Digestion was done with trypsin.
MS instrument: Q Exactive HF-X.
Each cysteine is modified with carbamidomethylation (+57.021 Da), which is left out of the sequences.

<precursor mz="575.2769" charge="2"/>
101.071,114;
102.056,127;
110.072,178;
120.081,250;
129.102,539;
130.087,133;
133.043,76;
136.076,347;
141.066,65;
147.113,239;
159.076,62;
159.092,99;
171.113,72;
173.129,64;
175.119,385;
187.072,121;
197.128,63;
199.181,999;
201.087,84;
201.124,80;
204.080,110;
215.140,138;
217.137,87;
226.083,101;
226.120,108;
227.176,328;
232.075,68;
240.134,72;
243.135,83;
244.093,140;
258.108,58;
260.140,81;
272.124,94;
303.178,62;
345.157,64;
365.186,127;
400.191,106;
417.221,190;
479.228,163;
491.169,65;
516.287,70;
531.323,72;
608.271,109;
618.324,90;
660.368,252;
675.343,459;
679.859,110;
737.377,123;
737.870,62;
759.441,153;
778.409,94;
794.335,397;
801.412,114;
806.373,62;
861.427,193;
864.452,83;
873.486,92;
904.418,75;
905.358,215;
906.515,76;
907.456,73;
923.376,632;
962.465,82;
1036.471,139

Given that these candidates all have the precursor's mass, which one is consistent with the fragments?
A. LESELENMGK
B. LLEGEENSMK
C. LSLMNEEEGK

B; LLEGEENSMK.

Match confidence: 99%
Peak annotations:
- 102.056: imm(E)
- 129.102: y1-H2O
- 130.087: y1-NH3
- 147.113: y1
- 199.181: a2
- 227.176: b2
- 365.186: y3
- 479.228: y4
- 608.271: y5
- 794.335: y7
- 923.376: y8
- 1036.471: y9